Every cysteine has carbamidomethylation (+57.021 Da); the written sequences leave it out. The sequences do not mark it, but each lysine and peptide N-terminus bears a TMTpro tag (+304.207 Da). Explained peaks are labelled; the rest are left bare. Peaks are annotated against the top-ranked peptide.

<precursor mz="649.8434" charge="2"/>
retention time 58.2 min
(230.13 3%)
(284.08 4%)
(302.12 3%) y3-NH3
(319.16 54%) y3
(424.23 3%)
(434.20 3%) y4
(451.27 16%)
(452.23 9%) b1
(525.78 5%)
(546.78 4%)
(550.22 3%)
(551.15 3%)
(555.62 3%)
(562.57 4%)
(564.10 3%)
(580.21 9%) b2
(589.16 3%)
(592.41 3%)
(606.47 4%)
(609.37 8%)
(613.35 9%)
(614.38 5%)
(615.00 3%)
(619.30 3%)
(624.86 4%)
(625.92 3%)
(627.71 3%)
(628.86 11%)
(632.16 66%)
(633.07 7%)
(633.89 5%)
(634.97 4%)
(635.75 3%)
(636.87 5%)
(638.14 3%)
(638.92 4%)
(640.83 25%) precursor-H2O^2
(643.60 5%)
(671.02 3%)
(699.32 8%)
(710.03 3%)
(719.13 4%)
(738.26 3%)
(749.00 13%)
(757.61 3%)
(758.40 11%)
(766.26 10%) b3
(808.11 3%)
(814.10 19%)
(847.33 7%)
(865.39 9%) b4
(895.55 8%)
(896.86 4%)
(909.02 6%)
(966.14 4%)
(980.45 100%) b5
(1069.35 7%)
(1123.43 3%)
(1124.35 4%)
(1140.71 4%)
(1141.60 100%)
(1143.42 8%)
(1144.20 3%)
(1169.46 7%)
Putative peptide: FQWVDGSR (confidence 95%)
PTMs: only the fixed ones
Theoretical neutral mass: 1297.6740 Da
Intensity explained: 33%
Source protein: Bone marrow proteoglycan (PRG2, P13727)
Neutral mass: 1297.672 Da
Order taken from the database: G6-R8

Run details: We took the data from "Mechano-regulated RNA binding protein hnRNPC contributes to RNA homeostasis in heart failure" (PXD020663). Organism(s): Homo sapiens. Peptides were produced with trypsin as the protease. Spectra were acquired by CID fragmentation; the instrument was Orbitrap Fusion Lumos. MS2 resolution: low (0.5 m/z tolerance).